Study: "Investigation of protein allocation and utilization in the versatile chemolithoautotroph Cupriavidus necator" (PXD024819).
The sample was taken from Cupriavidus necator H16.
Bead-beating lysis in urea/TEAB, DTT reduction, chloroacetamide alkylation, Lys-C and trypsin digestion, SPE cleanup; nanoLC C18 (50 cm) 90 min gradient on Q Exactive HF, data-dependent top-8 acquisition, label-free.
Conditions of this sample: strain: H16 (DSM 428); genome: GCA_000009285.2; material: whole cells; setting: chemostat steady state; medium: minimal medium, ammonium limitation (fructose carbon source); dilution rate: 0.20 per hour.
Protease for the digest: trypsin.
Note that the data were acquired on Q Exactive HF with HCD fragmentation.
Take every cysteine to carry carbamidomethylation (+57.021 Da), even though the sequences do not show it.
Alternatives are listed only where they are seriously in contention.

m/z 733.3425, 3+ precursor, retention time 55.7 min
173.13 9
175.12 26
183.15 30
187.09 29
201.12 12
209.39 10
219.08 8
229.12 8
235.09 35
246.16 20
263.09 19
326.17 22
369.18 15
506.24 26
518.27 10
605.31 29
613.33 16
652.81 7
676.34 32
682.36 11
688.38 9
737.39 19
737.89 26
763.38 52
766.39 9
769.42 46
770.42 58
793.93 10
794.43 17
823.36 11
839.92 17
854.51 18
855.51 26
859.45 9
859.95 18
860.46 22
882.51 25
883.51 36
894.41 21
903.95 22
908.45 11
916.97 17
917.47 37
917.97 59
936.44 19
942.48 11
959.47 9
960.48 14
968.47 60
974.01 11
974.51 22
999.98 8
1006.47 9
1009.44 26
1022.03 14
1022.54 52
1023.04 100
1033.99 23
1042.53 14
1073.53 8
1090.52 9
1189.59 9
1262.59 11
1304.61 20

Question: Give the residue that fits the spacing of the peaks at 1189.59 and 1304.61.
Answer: The observed gap, 115.02, agrees with the residue mass of aspartate (D), 115.03.

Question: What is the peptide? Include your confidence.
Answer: MMEQFRLPGVDMSAVMEAR, very strong, 99%

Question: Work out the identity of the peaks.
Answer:
175.12  y1 +R
246.16  y2 +A
506.24  y4 +ME
605.31  y5 +V
676.34  y6 +A
763.38  y7 +S
894.41  y8 +M
1009.44  y9 +D
1262.59  y12 +PGV
766.39  y14 2+ +RL
839.92  y15 2+ +F
903.95  y16 2+ +Q
968.47  y17 2+ +E
1033.99  y18 2+ +M
263.09  b2 +MM
823.36  b6
936.44  b7 +L
1090.52  b9 +PG
1189.59  b10 +V
1304.61  b11 +D
652.81  b11 2+
959.47  y17-H2O 2+
235.09  a2
908.45  a7
369.18  internal PGVD

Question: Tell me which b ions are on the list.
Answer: b2, b6, b7, b9, b10 and b11.

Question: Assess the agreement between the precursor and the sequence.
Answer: Error in ppm: -4.3 (calculated m/z 733.3457).